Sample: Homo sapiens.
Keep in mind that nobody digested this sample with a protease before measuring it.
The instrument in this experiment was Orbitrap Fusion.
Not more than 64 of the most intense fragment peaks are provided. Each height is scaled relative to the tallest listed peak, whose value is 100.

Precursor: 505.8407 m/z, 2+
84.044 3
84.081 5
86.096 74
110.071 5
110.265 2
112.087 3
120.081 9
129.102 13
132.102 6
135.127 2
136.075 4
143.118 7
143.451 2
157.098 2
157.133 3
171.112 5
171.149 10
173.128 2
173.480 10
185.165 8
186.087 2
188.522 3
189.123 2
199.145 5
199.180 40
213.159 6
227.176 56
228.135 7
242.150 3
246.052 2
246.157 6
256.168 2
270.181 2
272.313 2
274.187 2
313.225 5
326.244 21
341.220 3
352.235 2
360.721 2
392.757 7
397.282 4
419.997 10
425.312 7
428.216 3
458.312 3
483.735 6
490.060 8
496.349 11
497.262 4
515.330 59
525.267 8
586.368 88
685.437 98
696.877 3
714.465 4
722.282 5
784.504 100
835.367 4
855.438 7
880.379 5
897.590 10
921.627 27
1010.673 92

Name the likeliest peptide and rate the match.
LLVVAGLVRA (0.99)

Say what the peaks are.
784.504 = y8, 685.437 = y7, 1010.673 = prec, 586.368 = y6, 86.096 = immonium L/I, 515.330 = y5, 227.176 = b2, 199.180 = a2, 921.627 = b9, 326.244 = b3, 496.349 = b5, 171.149 = internal VV-CO, 897.590 = y9, 185.165 = internal LV-CO, 392.757 = y8²⁺, 228.135 = internal VAG, 143.118 = internal VA-CO, 425.312 = b4, 246.157 = y2, 213.159 = internal LV, 199.145 = internal VV, 171.112 = internal VA, 242.150 = internal AGL, 458.312 = y4, 341.220 = internal VAGL, 112.087 = immonium R-NH3, 270.181 = internal VVA